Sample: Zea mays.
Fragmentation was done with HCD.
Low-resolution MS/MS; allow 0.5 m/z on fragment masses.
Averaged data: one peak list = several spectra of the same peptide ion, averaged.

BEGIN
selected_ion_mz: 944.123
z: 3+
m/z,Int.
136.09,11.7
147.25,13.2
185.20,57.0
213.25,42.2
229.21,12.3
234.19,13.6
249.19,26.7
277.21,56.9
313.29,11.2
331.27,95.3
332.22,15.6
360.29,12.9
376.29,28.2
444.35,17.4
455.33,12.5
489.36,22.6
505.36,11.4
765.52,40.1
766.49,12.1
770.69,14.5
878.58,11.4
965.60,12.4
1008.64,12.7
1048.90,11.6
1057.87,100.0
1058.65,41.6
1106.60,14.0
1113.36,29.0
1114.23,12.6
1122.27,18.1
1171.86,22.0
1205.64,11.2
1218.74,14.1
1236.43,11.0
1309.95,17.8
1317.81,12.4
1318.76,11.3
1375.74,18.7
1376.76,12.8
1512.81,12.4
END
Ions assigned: y19^2 at 1057.87; y3 at 331.27; a2 at 185.20; b2 at 213.25; b4 at 489.36; y21^2 at 1171.86; y13 at 1375.74; y20^2 at 1122.27; y23^2 at 1309.95; y4 at 444.35; y10 at 1106.60; y2 at 234.19; y1 at 147.25; b3 at 360.29; y13 isotope at 1376.76; y14 or b13 at 1512.81; y14^3 at 505.36; y11 at 1205.64; y3-18 at 313.29; y22^2 at 1236.43
Candidates:
#1 LVFEVEPNQDFHGLVC[+57.0215]EGANMLPSK - 0.99
Modified residues: carbamidomethylation on C16
Formula: C125H192N32O39S2
Share of listed intensity explained: 57%
Backbone bonds with an ion: 13 of 24
Order taken from the database: L1-V2, P7-F11, G13-L14, C16-M21